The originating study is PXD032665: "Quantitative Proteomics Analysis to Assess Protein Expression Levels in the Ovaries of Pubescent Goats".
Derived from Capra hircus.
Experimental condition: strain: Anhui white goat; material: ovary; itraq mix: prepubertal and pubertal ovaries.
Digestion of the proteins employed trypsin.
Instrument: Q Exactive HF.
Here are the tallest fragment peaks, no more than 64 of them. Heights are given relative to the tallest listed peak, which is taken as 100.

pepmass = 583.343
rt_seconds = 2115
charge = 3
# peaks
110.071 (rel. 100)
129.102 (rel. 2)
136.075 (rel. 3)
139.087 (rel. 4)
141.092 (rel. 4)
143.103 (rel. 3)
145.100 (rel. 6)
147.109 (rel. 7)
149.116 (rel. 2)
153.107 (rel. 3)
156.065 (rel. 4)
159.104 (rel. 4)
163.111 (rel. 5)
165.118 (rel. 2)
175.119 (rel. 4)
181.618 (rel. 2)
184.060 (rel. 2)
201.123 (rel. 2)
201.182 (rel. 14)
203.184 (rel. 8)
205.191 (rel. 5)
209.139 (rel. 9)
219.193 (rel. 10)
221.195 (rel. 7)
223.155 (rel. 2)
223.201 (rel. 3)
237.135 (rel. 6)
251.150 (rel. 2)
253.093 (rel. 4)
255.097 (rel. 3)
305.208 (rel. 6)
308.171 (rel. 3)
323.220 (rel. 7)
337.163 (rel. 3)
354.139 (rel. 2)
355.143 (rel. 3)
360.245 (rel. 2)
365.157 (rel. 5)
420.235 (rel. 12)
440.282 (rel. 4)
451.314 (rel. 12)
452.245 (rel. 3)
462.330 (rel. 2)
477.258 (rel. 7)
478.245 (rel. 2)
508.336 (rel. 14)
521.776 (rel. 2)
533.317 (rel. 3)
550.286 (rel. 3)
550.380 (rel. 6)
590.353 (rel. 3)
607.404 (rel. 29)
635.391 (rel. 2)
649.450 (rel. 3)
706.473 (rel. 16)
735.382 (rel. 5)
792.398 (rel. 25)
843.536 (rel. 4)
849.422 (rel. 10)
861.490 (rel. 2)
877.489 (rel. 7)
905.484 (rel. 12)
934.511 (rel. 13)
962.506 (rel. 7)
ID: (+304.21)-DLSDGIH(+57.02)VVK(+304.21)
Estimated confidence: tentative, 40%
Lower-ranked matches: (+304.21)-DLSD(+57.02)GIHVVK(+304.21) (speculative, 10%); none of these (tentative, 50%)
The fragments leave the site open.
Peak identities (top candidate): [(110.071, "Imm-H"), (305.208, "tag ion"), (420.235, "b1"), (451.314, "y1"), (533.317, "b2"), (550.286, "b7^2+"), (550.380, "y2"), (649.450, "y3"), (735.382, "b4"), (792.398, "b5"), (843.536, "y4"), (877.489, "a6"), (905.484, "b6")]